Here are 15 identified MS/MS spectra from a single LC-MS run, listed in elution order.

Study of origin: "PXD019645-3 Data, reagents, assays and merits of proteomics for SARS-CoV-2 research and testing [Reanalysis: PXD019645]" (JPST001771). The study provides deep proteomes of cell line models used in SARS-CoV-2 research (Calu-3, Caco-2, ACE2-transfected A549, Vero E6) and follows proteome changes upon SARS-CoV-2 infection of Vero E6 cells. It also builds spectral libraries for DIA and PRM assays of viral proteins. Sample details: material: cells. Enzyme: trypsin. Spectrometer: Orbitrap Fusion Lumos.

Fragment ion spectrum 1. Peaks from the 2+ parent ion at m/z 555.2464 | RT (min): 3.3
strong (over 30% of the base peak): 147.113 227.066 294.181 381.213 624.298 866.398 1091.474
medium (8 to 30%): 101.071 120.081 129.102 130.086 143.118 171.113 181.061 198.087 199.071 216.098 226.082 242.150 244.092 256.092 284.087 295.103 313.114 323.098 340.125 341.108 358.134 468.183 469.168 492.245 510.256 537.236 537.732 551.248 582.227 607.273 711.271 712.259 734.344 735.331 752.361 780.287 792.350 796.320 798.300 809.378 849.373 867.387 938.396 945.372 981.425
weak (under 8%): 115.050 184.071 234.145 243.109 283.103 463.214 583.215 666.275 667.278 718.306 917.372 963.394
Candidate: QDGGQNESFK
Estimated probability: 99%
Alternative assignments: none
Peaks accounted for: 101.07 [a1], 115.05 [internal GG], 120.08 [immonium F], 129.10 [y1-H2O], 130.09 [y1-NH3], 147.11 [y1], 216.10 [a2], 226.08 [b2-H2O], 227.07 [b2-NH3], 243.11 [internal QN], 244.09 [b2], 283.10 [b3-H2O], 284.09 [b3-NH3], 294.18 [y2], 340.13 [b4-H2O], 341.11 [b4-NH3], 358.13 [b4], 381.21 [y3], 468.18 [b5-H2O], 469.17 [b5-NH3], 492.25 [y4-H2O], 510.26 [y4], 582.23 [b6-H2O], 583.22 [b6-NH3], 607.27 [y5-NH3], 624.30 [y5], 711.27 [b7-H2O], 712.26 [b7-NH3], 734.34 [y6-H2O], 735.33 [y6-NH3], 752.36 [y6], 792.35 [y7-NH3], 798.30 [b8-H2O], 809.38 [y7], 849.37 [y8-NH3], 866.40 [y8], 945.37 [b9-H2O], 981.43 [y9]

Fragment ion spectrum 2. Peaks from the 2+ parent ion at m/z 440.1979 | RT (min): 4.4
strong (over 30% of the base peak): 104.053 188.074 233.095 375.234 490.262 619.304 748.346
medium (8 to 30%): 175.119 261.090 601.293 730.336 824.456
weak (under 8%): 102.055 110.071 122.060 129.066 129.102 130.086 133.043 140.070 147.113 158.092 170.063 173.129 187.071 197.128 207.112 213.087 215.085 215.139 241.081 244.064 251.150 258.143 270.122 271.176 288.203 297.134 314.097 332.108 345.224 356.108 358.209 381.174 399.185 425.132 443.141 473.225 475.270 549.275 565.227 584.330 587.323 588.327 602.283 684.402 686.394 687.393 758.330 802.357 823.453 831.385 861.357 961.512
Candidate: MEEDSIR
Estimated probability: 99%
Alternative assignments: none
Peaks accounted for: 102.06 [immonium E], 104.05 [immonium M], 158.09 [y1-NH3], 175.12 [y1], 233.10 [a2], 261.09 [b2], 271.18 [y2-NH3], 288.20 [y2], 314.10 [internal EDS-H2O], 332.11 [internal EDS], 358.21 [y3-NH3], 375.23 [y3], 490.26 [y4], 601.29 [y5-H2O], 602.28 [y5-NH3], 619.30 [y5], 730.34 [y6-H2O], 748.35 [y6]

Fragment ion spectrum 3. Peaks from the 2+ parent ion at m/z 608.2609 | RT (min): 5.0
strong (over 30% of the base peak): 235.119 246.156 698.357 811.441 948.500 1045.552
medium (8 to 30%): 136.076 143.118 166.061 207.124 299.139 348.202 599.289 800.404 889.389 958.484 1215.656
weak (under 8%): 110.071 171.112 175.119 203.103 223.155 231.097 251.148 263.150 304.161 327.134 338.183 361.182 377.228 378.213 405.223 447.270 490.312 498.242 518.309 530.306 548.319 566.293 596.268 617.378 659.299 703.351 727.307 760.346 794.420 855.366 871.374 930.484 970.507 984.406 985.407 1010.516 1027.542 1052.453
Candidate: YYETPEEER
Estimated probability: 90%
Alternative assignments: none
Peaks accounted for: 136.08 [immonium Y], 175.12 [y1], 299.14 [a2], 304.16 [y2], 327.13 [b2], 659.30 [y5], 760.35 [y6], 871.37 [y7-H2O], 889.39 [y7], 1052.45 [y8]

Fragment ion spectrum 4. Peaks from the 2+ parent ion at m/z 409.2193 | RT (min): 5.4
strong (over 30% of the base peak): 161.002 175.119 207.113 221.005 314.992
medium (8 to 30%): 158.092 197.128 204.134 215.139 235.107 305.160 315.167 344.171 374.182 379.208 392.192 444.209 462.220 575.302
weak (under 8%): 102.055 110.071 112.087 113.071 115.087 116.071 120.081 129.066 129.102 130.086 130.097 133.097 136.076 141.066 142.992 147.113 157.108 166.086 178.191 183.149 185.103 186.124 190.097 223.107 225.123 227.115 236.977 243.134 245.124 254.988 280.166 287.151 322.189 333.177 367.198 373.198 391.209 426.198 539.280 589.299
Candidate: ELLEEGK
Estimated probability: 90%
Alternative assignments: none
Peaks accounted for: 102.06 [a1], 129.10 [y1-H2O], 130.09 [y1-NH3], 147.11 [y1], 186.12 [y2-H2O], 204.13 [y2], 215.14 [a2], 225.12 [b2-H2O], 243.13 [b2], 315.17 [y3-H2O], 333.18 [y3], 444.21 [y4-H2O], 462.22 [y4], 575.30 [y5]

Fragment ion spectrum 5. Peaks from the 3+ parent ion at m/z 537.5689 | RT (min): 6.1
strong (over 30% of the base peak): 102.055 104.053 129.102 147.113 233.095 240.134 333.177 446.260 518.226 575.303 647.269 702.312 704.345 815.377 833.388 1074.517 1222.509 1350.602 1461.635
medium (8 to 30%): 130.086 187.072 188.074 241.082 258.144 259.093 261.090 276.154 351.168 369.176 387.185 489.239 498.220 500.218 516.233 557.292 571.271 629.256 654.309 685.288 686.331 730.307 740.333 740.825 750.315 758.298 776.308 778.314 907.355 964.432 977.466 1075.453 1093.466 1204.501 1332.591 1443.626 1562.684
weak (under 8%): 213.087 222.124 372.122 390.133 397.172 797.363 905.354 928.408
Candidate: MEKEEMEEELGEK
Estimated probability: 99%
Alternative assignments: none
Peaks accounted for: 102.06 [immonium E], 104.05 [immonium M], 129.10 [y1-H2O], 130.09 [y1-NH3], 147.11 [y1], 187.07 [internal GE], 233.10 [a2], 241.08 [internal EE-H2O], 258.14 [y2-H2O], 259.09 [internal EE], 261.09 [b2], 276.15 [y2], 333.18 [y3], 369.18 [internal EKE-H2O], 372.12 [internal EEM-H2O], 387.19 [internal EKE], 390.13 [internal EEM], 446.26 [y4], 500.22 [b4-H2O], 518.23 [b4], 557.29 [y5-H2O], 575.30 [y5], 629.26 [b5-H2O], 647.27 [b5], 686.33 [y6-H2O], 704.35 [y6], 740.33 [y12²⁺], 750.32 [a6], 778.31 [b6], 815.38 [y7-H2O], 833.39 [y7], 907.36 [b7], 964.43 [y8], 1075.45 [y9-H2O], 1093.47 [y9], 1204.50 [y10-H2O], 1222.51 [y10], 1332.59 [y11-H2O], 1350.60 [y11], 1461.64 [y12-H2O]

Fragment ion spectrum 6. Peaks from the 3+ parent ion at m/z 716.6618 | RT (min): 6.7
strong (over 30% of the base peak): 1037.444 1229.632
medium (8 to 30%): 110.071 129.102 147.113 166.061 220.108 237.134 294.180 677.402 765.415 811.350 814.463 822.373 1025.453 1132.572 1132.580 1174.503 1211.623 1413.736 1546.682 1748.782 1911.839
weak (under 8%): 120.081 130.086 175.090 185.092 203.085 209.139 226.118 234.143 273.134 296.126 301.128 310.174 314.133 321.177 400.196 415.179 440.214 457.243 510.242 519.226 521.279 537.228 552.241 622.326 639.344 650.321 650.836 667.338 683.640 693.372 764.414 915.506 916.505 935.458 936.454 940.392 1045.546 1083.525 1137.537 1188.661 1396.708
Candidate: VHYTTPQFHPEGAGAC(cam)YGR
Estimated probability: 90%
Alternative assignments: none
Peaks accounted for: 110.07 [immonium H], 120.08 [immonium F], 209.14 [a2], 237.13 [b2], 400.20 [b3], 510.24 [internal PQFH], 519.23 [y10²⁺], 683.64 [y18³⁺], 811.35 [y8], 940.39 [y9], 1037.44 [y10], 1174.50 [y11], 1546.68 [y14], 1748.78 [y16], 1911.84 [y17]

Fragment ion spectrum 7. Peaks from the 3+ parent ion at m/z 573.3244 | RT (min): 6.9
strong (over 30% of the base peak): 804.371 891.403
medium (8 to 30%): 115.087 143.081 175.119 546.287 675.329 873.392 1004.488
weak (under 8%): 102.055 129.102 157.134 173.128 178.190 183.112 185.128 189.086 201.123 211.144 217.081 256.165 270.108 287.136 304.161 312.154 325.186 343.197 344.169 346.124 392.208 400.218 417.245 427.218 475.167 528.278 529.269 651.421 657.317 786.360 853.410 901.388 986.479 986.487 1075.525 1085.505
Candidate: KPVVNIITPSHVEER
Estimated probability: 90%
Alternative assignments: none
Peaks accounted for: 102.06 [immonium E], 175.12 [y1], 287.14 [y2-NH3], 304.16 [y2], 427.22 [y7²⁺], 651.42 [b6], 853.41 [y7]

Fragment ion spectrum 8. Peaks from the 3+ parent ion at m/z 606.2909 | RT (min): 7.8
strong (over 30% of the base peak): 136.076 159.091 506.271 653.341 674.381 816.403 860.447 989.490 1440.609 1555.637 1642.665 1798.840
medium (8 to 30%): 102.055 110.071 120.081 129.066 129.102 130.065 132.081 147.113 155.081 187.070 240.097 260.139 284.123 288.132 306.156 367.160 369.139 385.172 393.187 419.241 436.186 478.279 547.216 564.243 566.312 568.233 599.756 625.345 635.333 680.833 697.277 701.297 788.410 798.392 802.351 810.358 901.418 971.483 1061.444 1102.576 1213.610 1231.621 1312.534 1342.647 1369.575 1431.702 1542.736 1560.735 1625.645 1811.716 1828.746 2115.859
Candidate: QQEAEELEADIREEK
Estimated probability: 99%
Alternative assignments: none
Peaks accounted for: 102.06 [immonium E], 129.10 [y1-H2O], 147.11 [y1], 240.10 [b2-NH3], 369.14 [b3-NH3], 568.23 [b5-H2O], 674.38 [y5], 680.83 [y11²⁺], 697.28 [b6-H2O], 810.36 [b7-H2O], 860.45 [y7], 971.48 [y8-H2O], 989.49 [y8], 1102.58 [y9], 1213.61 [y10-H2O], 1231.62 [y10], 1342.65 [y11-H2O], 1431.70 [y12], 1542.74 [y13-H2O], 1560.74 [y13]

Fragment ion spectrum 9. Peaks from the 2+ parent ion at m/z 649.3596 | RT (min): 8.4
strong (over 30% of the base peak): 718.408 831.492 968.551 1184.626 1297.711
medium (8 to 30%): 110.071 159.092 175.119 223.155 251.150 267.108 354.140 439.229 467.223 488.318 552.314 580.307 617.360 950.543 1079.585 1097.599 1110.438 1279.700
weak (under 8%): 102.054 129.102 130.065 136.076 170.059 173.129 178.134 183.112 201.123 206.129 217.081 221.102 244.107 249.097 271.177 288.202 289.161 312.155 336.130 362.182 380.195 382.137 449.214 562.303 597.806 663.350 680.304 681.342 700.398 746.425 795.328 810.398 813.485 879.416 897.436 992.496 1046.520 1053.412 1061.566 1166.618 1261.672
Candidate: LSEHLTESILR
Estimated probability: 99%
Alternative assignments: none
Peaks accounted for: 102.05 [immonium E], 110.07 [immonium H], 173.13 [a2], 175.12 [y1], 183.11 [b2-H2O], 201.12 [b2], 217.08 [internal SE], 223.16 [internal HL-CO], 249.10 [internal EH-H2O], 251.15 [internal HL], 267.11 [internal EH], 271.18 [y2-NH3], 288.20 [y2], 312.16 [b3-H2O], 336.13 [internal SEH-H2O], 354.14 [internal SEH], 362.18 [internal EHL-H2O], 380.20 [internal EHL], 439.23 [a4], 449.21 [b8²⁺], 467.22 [b4], 488.32 [y4], 552.31 [a5], 562.30 [b10²⁺], 580.31 [b5], 617.36 [y5], 663.35 [b6-H2O], 700.40 [y6-H2O], 718.41 [y6], 810.40 [b7], 813.49 [y7-H2O], 831.49 [y7], 879.42 [b8-H2O], 897.44 [b8], 950.54 [y8-H2O], 968.55 [y8], 992.50 [b9-H2O], 1079.59 [y9-H2O], 1097.60 [y9], 1166.62 [y10-H2O], 1184.63 [y10], 1297.71 [parent]

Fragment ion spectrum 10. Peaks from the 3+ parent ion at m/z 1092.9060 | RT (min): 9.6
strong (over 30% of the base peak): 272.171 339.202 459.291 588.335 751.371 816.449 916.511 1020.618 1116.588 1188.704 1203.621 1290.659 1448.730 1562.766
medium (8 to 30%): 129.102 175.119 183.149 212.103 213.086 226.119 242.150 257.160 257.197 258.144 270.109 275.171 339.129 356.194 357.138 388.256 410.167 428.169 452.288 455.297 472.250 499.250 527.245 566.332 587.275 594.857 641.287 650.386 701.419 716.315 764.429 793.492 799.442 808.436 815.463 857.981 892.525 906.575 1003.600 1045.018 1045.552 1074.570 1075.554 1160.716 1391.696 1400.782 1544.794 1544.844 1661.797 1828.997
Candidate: KKPTPIQLNPAPDGSAVNGTSSAETNLEALQK
Estimated probability: 99%
Alternative assignments: none
Peaks accounted for: 129.10 [b2²⁺], 212.10 [internal NP], 213.09 [internal PD], 242.15 [internal IQ], 257.16 [y2-H2O], 257.20 [b2], 258.14 [y2-NH3], 270.11 [internal PDG], 275.17 [y2], 339.20 [internal PIQ], 356.19 [internal QLN], 357.14 [internal PDGS], 388.26 [y3], 452.29 [internal PIQL], 455.30 [b4], 459.29 [y4], 527.25 [internal PDGSAV], 566.33 [internal PIQLN], 588.34 [y5], 594.86 [b11²⁺], 650.39 [internal PTPIQL], 701.42 [y6], 793.49 [b7], 799.44 [b16-H2O²⁺], 808.44 [b16²⁺], 815.46 [y7], 857.98 [b17²⁺], 906.58 [b8], 916.51 [y8], 1003.60 [b9-NH3], 1020.62 [b9], 1045.55 [y9], 1116.59 [y10], 1160.72 [a11], 1188.70 [b11], 1203.62 [y11], 1290.66 [y12], 1391.70 [y13], 1400.78 [b13], 1448.73 [y14], 1544.84 [b15], 1562.77 [y15], 1829.00 [b18]

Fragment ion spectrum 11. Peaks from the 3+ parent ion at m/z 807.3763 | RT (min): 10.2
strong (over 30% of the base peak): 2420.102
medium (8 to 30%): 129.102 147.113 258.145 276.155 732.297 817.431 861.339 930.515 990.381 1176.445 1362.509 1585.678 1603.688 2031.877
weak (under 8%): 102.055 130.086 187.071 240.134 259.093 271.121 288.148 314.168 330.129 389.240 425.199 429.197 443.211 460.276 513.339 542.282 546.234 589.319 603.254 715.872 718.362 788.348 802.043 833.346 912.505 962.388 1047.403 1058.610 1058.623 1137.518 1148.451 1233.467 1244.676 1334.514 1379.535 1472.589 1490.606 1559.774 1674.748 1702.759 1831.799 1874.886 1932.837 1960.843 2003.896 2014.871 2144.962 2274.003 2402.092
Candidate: MREEGEEEGEGEKLVEEALEK
Estimated probability: 99%
Alternative assignments: none
Peaks accounted for: 102.06 [immonium E], 129.10 [y1-H2O], 130.09 [y1-NH3], 147.11 [y1], 187.07 [internal EG], 258.15 [y2-H2O], 259.09 [internal EE], 271.12 [b2-NH3], 276.16 [y2], 288.15 [b2], 330.13 [internal EEA], 389.24 [y3], 429.20 [internal VEEA], 443.21 [internal EEAL], 460.28 [y4], 546.23 [b4], 589.32 [y5], 603.25 [b5], 715.87 [y13²⁺], 718.36 [y6], 732.30 [b6], 817.43 [y7], 833.35 [a7], 861.34 [b7], 912.51 [y8-H2O], 930.52 [y8], 962.39 [a8], 990.38 [b8], 1047.40 [b9], 1058.61 [y9], 1148.45 [a10], 1176.45 [b10], 1233.47 [b11], 1244.68 [y11], 1334.51 [a12], 1362.51 [b12], 1472.59 [b13-H2O], 1490.61 [b13], 1559.77 [y14], 1585.68 [b14-H2O], 1603.69 [b14], 1702.76 [b15], 1831.80 [b16], 1874.89 [y17], 1932.84 [a17], 1960.84 [b17], 2003.90 [a18], 2031.88 [b18], 2144.96 [b19], 2274.00 [b20], 2420.10 [parent]

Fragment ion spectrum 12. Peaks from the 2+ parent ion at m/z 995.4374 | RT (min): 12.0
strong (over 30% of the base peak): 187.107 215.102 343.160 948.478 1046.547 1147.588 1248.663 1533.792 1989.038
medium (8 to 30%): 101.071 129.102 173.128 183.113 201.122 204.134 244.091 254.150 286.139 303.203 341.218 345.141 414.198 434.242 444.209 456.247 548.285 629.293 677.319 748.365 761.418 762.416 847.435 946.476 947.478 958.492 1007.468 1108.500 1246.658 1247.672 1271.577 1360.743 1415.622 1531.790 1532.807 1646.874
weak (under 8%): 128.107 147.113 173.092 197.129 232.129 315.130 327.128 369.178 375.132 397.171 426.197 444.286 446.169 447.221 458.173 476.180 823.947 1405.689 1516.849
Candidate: VTAGDMGSYTC(cam)VAENMVGK
Estimated probability: 99%
Alternative assignments: none
Peaks accounted for: 129.10 [y1-H2O], 147.11 [y1], 173.13 [a2], 183.11 [b2-H2O], 187.11 [y2-NH3], 201.12 [b2], 204.13 [y2], 244.09 [internal AGD], 254.15 [b3-H2O], 303.20 [y3], 315.13 [internal AEN], 345.14 [internal TAGD], 375.13 [internal ENM], 414.20 [internal VAEN], 426.20 [b5-H2O], 434.24 [y4], 444.21 [b5], 446.17 [internal AENM], 548.29 [y5], 677.32 [y6], 748.37 [y7], 847.44 [y8], 1007.47 [y9], 1108.50 [y10], 1271.58 [y11], 1415.62 [y13]

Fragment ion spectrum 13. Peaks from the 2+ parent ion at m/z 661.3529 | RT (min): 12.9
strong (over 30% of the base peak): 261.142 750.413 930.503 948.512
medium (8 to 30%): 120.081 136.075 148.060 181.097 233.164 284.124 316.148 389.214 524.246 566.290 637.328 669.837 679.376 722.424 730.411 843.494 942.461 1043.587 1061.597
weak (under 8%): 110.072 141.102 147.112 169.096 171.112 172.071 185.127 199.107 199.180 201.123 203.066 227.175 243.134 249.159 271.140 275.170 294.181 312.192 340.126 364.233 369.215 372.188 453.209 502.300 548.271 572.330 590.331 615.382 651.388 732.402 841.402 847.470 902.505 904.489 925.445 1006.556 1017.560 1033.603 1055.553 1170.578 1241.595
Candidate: SDLYLDLINQK
Estimated probability: 90%
Alternative assignments: none
Peaks accounted for: 136.08 [immonium Y], 147.11 [y1], 203.07 [b2], 275.17 [y2], 316.15 [b3], 372.19 [y3-NH3], 389.21 [y3], 502.30 [y4], 615.38 [y5], 730.41 [y6], 843.49 [y7], 1006.56 [y8]

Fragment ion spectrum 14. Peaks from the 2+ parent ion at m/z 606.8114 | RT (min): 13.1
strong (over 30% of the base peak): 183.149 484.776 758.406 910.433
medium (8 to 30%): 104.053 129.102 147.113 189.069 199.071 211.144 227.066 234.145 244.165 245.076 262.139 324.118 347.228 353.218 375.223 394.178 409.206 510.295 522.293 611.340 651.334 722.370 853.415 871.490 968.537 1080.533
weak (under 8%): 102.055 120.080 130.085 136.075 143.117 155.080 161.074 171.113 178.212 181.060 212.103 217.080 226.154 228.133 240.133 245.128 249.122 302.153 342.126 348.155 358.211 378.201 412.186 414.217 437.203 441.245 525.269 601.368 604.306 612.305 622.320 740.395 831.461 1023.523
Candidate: EDPIFTYLSK
Estimated probability: 99%
Alternative assignments: none
Peaks accounted for: 102.06 [a1], 120.08 [immonium F], 129.10 [y1-H2O], 130.09 [y1-NH3], 136.08 [immonium Y], 147.11 [y1], 183.15 [internal PI-CO], 211.14 [internal PI], 217.08 [a2], 227.07 [b2-H2O], 234.15 [y2], 245.08 [b2], 249.12 [internal FT], 324.12 [b3-H2O], 342.13 [b3], 347.23 [y3], 358.21 [internal PIF], 378.20 [internal TYL], 394.18 [internal FTY-H2O], 412.19 [internal FTY], 437.20 [b4-H2O], 484.78 [y8²⁺], 510.30 [y4], 525.27 [internal IFTY], 611.34 [y5], 622.32 [internal PIFTY], 740.40 [y6-H2O], 758.41 [y6], 871.49 [y7], 968.54 [y8]

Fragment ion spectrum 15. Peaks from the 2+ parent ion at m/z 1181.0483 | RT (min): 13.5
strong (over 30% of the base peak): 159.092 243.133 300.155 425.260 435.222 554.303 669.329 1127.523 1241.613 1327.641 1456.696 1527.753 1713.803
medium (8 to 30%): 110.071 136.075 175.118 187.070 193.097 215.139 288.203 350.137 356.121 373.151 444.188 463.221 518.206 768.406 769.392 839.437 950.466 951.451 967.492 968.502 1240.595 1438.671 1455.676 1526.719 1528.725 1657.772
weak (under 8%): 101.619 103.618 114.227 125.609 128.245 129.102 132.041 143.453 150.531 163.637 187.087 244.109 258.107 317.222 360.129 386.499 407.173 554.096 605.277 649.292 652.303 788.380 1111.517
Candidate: LEGYWGEAQSLC(cam)QAVDEHLR
Estimated probability: 99%
Alternative assignments: none
Peaks accounted for: 110.07 [immonium H], 136.08 [immonium Y], 159.09 [immonium W], 175.12 [y1], 187.07 [internal EG], 215.14 [a2], 243.13 [b2], 244.11 [internal WG], 258.11 [internal GEA], 288.20 [y2], 300.16 [b3], 360.13 [internal C(cam)QA], 373.15 [internal WGE], 407.17 [internal GYW], 425.26 [y3], 435.22 [a4], 444.19 [internal WGEA], 463.22 [b4], 554.30 [y4], 649.29 [b5], 652.30 [y5-NH3], 669.33 [y5], 768.41 [y6], 839.44 [y7], 950.47 [y8-NH3], 967.49 [y8], 968.50 [y8+i], 1127.52 [y9], 1240.60 [y10], 1327.64 [y11], 1438.67 [y12-NH3], 1526.72 [y13]